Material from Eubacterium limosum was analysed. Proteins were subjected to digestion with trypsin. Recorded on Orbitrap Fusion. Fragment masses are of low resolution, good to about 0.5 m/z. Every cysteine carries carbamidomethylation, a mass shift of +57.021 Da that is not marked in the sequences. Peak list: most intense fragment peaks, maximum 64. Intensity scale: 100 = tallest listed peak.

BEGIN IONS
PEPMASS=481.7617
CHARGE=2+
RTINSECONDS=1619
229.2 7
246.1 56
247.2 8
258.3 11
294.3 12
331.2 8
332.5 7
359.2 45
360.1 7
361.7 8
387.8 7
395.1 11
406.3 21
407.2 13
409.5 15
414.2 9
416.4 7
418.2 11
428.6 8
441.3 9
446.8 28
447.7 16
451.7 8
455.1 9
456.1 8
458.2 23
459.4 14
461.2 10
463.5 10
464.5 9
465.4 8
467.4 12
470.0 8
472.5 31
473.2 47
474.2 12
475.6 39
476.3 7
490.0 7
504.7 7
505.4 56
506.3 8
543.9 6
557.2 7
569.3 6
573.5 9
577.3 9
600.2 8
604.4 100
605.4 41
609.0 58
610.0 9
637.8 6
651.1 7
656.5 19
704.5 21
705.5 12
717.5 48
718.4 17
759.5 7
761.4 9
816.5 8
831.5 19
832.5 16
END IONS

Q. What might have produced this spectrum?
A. MNIVVCVK, probability 99%

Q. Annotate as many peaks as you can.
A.
b2 or y2	246.1
a3	331.2
b3	359.2
b3 13C	360.1
y3	406.3
y7++	416.4
b4-NH3	441.3
b4	458.2
precursor-H2O++	473.2
y4	505.4
y4 13C	506.3
b5	557.2
y5	604.4
y5 13C	605.4
y6	717.5
y6 13C	718.4
b7	816.5
y7	831.5

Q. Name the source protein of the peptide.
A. Electron transfer flavoprotein small subunit (B2M23_01175, A0AAC9W1U6), residues 1 to 8; the same sequence is also encoded elsewhere (other genes: 1).